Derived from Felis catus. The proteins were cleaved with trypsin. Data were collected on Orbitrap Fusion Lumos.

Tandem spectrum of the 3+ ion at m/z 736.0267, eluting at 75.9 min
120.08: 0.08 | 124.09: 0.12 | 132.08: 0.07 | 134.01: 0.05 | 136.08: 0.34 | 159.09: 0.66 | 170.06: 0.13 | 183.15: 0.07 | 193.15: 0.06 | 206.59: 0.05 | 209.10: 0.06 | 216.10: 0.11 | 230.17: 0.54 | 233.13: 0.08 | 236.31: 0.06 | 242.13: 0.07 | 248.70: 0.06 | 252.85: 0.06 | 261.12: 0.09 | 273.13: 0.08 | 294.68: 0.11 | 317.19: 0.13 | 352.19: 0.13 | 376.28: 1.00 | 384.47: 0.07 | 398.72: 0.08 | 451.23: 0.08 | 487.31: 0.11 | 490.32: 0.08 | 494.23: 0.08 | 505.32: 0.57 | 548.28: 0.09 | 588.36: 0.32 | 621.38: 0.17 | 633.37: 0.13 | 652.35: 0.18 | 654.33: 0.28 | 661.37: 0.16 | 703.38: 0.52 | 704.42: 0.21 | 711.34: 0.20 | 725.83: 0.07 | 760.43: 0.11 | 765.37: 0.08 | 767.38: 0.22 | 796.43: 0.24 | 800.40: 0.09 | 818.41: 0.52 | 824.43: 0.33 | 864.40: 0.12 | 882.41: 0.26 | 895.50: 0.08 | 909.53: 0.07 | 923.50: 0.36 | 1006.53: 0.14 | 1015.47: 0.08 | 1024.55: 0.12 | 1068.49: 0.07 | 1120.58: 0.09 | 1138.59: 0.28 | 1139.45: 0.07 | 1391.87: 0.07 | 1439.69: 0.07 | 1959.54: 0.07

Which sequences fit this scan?
YPIEHGIITNWDDM[Oxidation]EK[TMT6plex] - 0.99

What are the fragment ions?
376.28: y1, 159.09: immonium W, 505.32: y2, 230.17: tag ion, 703.38: y4-CH4SO, 818.41: y5-CH4SO, 923.50: b8, 136.08: immonium Y, 588.36: y3-CH4SO, 1138.59: b10, 654.33: b11-NH3 2+, 882.41: y5, 767.38: y4, 711.34: b12-H2O 2+, 652.35: y3, 1006.53: b9-H2O, 864.40: y5-H2O, 1024.55: b9, 216.10: int TN, 487.31: y2-H2O, 261.12: b2, 1120.58: b10-H2O, 895.50: a8, 233.13: a2, 1439.69: b12, 1068.49: y6

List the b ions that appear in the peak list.
b2, b8, b9, b10 and b12.

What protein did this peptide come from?
Actin alpha cardiac muscle 1 (ACTC1, A0ABI7ZQP5), residues 310 to 325 (other genes whose proteins hold it: 2).